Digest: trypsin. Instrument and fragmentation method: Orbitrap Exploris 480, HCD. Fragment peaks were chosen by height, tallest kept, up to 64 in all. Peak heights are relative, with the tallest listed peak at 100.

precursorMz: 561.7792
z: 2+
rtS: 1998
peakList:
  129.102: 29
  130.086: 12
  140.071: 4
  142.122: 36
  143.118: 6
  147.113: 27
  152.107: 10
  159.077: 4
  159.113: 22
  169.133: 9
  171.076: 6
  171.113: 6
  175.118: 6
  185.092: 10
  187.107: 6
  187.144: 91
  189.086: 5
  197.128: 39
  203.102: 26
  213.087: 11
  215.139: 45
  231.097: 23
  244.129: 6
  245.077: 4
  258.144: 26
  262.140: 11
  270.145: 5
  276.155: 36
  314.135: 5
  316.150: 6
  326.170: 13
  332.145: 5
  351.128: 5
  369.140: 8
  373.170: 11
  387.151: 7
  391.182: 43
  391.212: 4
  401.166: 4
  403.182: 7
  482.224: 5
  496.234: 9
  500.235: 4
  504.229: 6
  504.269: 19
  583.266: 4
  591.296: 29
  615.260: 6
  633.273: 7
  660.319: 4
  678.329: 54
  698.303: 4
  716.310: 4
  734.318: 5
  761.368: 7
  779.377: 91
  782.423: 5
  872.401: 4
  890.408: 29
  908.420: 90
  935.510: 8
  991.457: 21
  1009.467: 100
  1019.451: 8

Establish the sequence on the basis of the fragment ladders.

Taking the precursor at m/z 561.7792 with its charge of 2+, we get a neutral mass of 1121.544 Da.

y ladder (C-terminus first), start = water + proton (19.018):
y1 147.113: +128.095 = K
y2 276.155: +129.042 = E
y3 391.182: +115.027 = D
y4 504.269: +113.087 = L/I
y5 591.296: +87.027 = S
y6 678.329: +87.033 = S
y7 779.377: +101.048 = T
y8 908.420: +129.043 = E
y9 1009.467: +101.047 = T
From the final y ion to the full peptide (MH+): 113.08 = L/I

It matches ITETSSLDEK, which is 1121.545 Da by calculation. The steps do not tell L from I, so the letters chosen there are not shown by the ladders.

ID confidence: 0.99
Assignments: 147.113: y1+; 276.155: y2+; 391.182: y3+; 504.269: y4+; 591.296: y5+; 678.329: y6+; 779.377: y7+; 908.420: y8+; 1009.467: y9+; 215.139: b2+; 129.102: y1-H2O+; 130.086: y1-NH3+; 258.144: y2-H2O+; 373.170: y3-H2O+; 660.319: y6-H2O+; 761.368: y7-H2O+; 890.408: y8-H2O+; 991.457: y9-H2O+; 496.234: y9-H2O++; 197.128: b2-H2O+; 326.170: b3-H2O+; 187.144: a2+; 171.076: internal-TS-H2O; 189.086: internal-TS; 203.102: internal-TE-CO; 213.087: internal-TE-H2O; 231.097: internal-TE; 245.077: internal-DE; 314.135: internal-TET-H2O; 316.150: internal-SLD; 332.145: internal-TET; 403.182: internal-SSLD